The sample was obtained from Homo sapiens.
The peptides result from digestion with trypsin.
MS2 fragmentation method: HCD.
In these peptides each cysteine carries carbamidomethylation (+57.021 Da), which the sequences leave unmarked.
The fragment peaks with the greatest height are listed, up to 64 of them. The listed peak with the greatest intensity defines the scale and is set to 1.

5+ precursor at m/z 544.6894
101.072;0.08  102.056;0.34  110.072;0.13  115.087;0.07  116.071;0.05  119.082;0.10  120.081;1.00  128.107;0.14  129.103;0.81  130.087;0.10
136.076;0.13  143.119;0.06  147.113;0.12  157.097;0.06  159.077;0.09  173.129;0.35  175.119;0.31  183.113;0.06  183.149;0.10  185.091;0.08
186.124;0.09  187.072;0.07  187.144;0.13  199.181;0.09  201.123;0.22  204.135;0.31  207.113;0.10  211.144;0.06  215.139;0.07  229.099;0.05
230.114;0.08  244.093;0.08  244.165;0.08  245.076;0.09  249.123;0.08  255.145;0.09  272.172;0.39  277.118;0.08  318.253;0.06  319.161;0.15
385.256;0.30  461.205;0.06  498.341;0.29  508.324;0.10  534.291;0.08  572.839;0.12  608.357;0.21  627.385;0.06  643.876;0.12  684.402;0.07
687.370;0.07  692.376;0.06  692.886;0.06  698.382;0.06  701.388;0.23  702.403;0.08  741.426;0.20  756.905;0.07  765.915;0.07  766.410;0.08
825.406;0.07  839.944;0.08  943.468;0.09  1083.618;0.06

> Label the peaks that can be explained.
147.113 = y(1) +K, 204.135 = y(2) +G, 319.161 = y(3) +D, 534.291 = y(5) +SK, 572.839 = y(10)^2, 608.357 = y(11)^2 +A, 643.876 = y(12)^2 +A, 701.388 = y(13)^2 +D, 765.915 = y(14)^2 +E, 201.123 = b(2) +VT, 943.468 = b(8), 129.103 = y(1)-18, 130.087 = y(1)-17, 186.124 = y(2)-18, 756.905 = y(14)-18^2, 183.113 = b(2)-18, 173.129 = a(2), 101.072 = immonium Q, 102.056 = immonium E, 120.081 = immonium F, 766.410 = y(14)^2 isotope

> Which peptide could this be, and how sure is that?
1) VTQDELKEVFEDAAEIRLVSKDGK | 99%